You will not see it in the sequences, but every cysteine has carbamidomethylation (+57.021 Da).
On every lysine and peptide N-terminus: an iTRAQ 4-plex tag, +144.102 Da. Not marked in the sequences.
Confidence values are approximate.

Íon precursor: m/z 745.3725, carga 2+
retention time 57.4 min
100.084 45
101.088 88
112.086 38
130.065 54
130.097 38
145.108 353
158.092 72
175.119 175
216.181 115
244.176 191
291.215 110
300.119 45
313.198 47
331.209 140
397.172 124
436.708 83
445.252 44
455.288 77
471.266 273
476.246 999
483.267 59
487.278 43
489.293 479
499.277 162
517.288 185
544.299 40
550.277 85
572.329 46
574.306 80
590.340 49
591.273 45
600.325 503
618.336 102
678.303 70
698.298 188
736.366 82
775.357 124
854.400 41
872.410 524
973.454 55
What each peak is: 175.12 = y_1; 476.25 = y_4; 591.27 = y_5; 678.30 = y_6; 775.36 = y_7; 872.41 = y_8; 436.71 = y_8(2+); 973.45 = y_9; 244.18 = b_1; 331.21 = b_2; 517.29 = b_3; 618.34 = b_4; 158.09 = y_1-NH3; 854.40 = y_8-H2O; 313.20 = b_2-H2O; 499.28 = b_3-H2O; 600.33 = b_4-H2O; 216.18 = a_1; 489.29 = a_3; 590.34 = a_4; 736.37 = p-H2O(2+); 300.12 = internal-PSD; 397.17 = internal-PPSD; 112.09 = immonium R-NH3; 145.11 = tag ion
Possible peptides:
1. VSWTPPSDSVDR - 0.99
Mods: only the fixed ones | Formula: C62[13C]3H100N17[15N]O22 | Error: -1.8 ppm | Matched intensity: 79% | Cleavages seen: 9 of 11 | Observed mass: 1488.730 Da

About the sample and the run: Sample: Homo sapiens. Enzyme: trypsin. The fragmentation method was HCD, and the measurements were made on LTQ Orbitrap.